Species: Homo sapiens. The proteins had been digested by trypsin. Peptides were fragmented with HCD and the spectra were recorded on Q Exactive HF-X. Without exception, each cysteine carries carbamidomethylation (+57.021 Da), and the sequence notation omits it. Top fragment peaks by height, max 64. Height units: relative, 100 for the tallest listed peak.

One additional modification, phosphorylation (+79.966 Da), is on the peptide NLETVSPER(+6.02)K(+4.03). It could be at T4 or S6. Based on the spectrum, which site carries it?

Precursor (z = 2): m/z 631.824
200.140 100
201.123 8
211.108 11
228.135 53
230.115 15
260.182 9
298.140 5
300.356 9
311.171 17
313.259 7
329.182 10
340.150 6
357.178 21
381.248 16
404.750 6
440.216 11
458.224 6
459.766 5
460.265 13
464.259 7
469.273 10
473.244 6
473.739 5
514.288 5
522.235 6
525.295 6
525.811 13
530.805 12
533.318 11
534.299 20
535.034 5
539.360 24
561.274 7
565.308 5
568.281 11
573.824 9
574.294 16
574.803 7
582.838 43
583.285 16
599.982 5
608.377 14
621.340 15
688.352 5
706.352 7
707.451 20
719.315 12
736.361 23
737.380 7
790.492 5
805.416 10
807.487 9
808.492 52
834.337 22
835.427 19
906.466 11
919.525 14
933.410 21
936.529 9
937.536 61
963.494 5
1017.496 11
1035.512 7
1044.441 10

The signal assigned to b4 at 458.224, y5 at 706.352 and y6 at 805.416 is compatible with S6 and not with T4. site: S6 | peptide: NLETVS(+79.97)PER(+6.02)K(+4.03).

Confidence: 99%
Matched peaks: a2 200.14, internal TV 201.12, b2-NH3 211.11, b2 228.14, y2 313.26, a3 329.18, b3-NH3 340.15, b3 357.18, y7-H3PO4++ 404.75, b4-H2O 440.22, b4 458.22, y8-H3PO4++ 469.27, y9-H3PO4++ 525.81, y4 539.36, y9++ 574.80, p-H3PO4++ 582.84, y5-H3PO4 608.38, y5-H2O 688.35, y5 706.35, y6-H3PO4 707.45, y6 805.42, y7-H3PO4 808.49, y7 906.47, y8-H3PO4 937.54, y8-H2O 1017.50, y8 1035.51